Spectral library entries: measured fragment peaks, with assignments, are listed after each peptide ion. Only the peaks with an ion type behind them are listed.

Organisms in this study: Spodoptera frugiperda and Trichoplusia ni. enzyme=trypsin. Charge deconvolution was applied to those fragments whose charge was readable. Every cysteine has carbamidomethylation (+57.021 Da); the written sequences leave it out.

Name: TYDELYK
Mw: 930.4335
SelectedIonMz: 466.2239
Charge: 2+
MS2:
#1 129.102,131 <y1-H2O>
#2 130.086,72 <y1-NH3>
#3 136.076,313 <imm. Y>
#4 147.113,148 <y1>
#5 237.123,999 <a2>
#6 245.078,265 <int. DE>
#7 265.118,33 <b2>
#8 279.096,59 <int. YD>
#9 292.166,63 <y2-H2O>
#10 310.177,348 <y2>
#11 358.162,209 <int. DEL>
#12 408.142,105 <int. YDE>
#13 423.259,96 <y3>
#14 521.227,34 <int. YDEL>
#15 552.302,130 <y4>
#16 667.330,739 <y5>
#17 830.395,386 <y6>
Match confidence: firm

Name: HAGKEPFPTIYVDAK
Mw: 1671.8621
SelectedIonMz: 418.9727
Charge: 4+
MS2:
#1 129.103,231 <y1-H2O>
#2 130.087,115 <y1-NH3>
#3 136.076,999 <imm. Y>
#4 147.113,269 <y1>
#5 171.113,85 <int. PT-CO>
#6 181.109,96 <a2>
#7 199.108,77 <int. PT>
#8 200.140,78 <y2-H2O>
#9 209.104,277 <b2>
#10 215.103,87 <int. VD>
#11 217.134,198 <int. PF-CO>
#12 218.150,680 <y2>
#13 235.144,193 <int. YV-CO>
#14 245.129,112 <int. PF>
#15 263.140,79 <int. YV>
#16 333.177,655 <y3>
#17 378.167,231 <int. YVD>
#18 384.197,400 <b7 2+>
#19 432.246,582 <y4>
#20 505.253,112 <b5-H2O>
#21 523.263,157 <b5>
#22 595.309,862 <y5>
#23 620.314,182 <b6>
#24 739.388,348 <a7>
#25 767.385,256 <b7>
#26 937.491,495 <a9>
#27 947.474,548 <b9-H2O>
#28 965.486,341 <b9>
#29 1050.576,221 <a10>
#30 1060.566,114 <b10-H2O>
#31 1078.572,80 <b10>
Match confidence: firm

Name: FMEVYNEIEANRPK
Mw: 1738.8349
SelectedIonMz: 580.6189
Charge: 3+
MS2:
#1 120.081,478 <imm. F>
#2 136.076,193 <imm. Y>
#3 201.123,144 <int. EV-CO>
#4 229.117,95 <int. EV>
#5 244.093,76 <int. NE>
#6 244.166,78 <y2>
#7 251.121,773 <a2>
#8 261.090,189 <int. ME>
#9 278.114,114 <int. YN>
#10 279.117,203 <b2>
#11 360.157,82 <int. MEV>
#12 407.157,92 <int. YNE>
#13 408.159,154 <b3>
#14 506.225,88 <int. EVYN>
#15 514.310,136 <y4>
#16 585.348,282 <y5>
#17 696.379,98 <y6-H2O>
#18 697.368,85 <y6-NH3>
#19 714.390,999 <y6>
#20 722.369,76 <y12-H2O 2+>
#21 827.475,520 <y7>
#22 956.518,297 <y8>
#23 1053.528,83 <y9-NH3>
#24 1070.561,602 <y9>
#25 1216.597,141 <y10-NH3>
#26 1233.623,392 <y10>
#27 1332.691,296 <y11>
#28 1444.718,157 <y12-NH3>
#29 1461.734,596 <y12>
#30 1592.782,204 <y13>
Match confidence: firm